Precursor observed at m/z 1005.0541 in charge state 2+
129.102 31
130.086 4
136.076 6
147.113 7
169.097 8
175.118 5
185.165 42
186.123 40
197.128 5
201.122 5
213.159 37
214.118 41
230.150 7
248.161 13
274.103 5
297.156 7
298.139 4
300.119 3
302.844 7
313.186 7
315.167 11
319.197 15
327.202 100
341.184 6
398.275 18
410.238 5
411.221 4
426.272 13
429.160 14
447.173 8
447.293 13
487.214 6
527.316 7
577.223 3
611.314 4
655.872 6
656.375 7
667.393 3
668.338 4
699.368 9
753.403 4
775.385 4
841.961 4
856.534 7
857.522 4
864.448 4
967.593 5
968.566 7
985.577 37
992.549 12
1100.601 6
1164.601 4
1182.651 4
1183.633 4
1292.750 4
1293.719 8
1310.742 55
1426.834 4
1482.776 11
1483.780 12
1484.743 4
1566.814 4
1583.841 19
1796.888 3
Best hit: IVNVTGDPIDERGPVKATK
Confidence: 0.99
Next best: none
PTMs: none; Molecular formula: C87H149N25O29; Error: -0.8 ppm; Matched intensity: 82%; Backbone bonds with an ion: 12 of 18; Source protein: ATP synthase subunit beta (ALT_6873, A0AAN4PNT8); Location: 133-151; Neutral mass: 2008.094 Da
Fragment matches: 147.113 [y1] | 248.161 [y2] | 319.197 [y3] | 447.293 [y4] | 856.534 [y8] | 985.577 [y9] | 1100.601 [y10] | 1310.742 [y12] | 655.872 [y12++] | 1482.776 [y14] | 1583.841 [y15] | 841.961 [y16++] | 213.159 [b2] | 327.202 [b3] | 426.272 [b4] | 527.316 [b5] | 699.368 [b7] | 129.102 [y1-H2O] | 130.086 [y1-NH3] | 230.150 [y2-H2O] | 968.566 [y9-NH3] | 1292.750 [y12-H2O] | 1293.719 [y12-NH3] | 1566.814 [y15-NH3] | 185.165 [a2] | 398.275 [a4] | 186.123 [internal VN-CO] | 197.128 [internal PV] | 201.122 [internal VT] | 214.118 [internal VN] | 274.103 [internal TGD] | 297.156 [internal NVT-H2O] | 313.186 [internal VNV] | 315.167 [internal NVT] | 611.314 [internal PIDER] | 668.338 [internal PIDERG] | 656.375 [y12++ iso1] | 1483.780 [y14 iso1]

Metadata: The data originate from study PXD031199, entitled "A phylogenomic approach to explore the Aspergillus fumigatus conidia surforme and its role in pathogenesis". Trypsin shaving of the conidial surface of four Aspergillus species (A. fumigatus, A. fischeri, A. oerlinghausenensis, A. lentulus) in resting and swollen (4 h germinated) conidia. The aim is to find surface proteins unique to A. fumigatus. Three biological replicates per species. Proteins were digested with trypsin. The instrument was Q Exactive HF.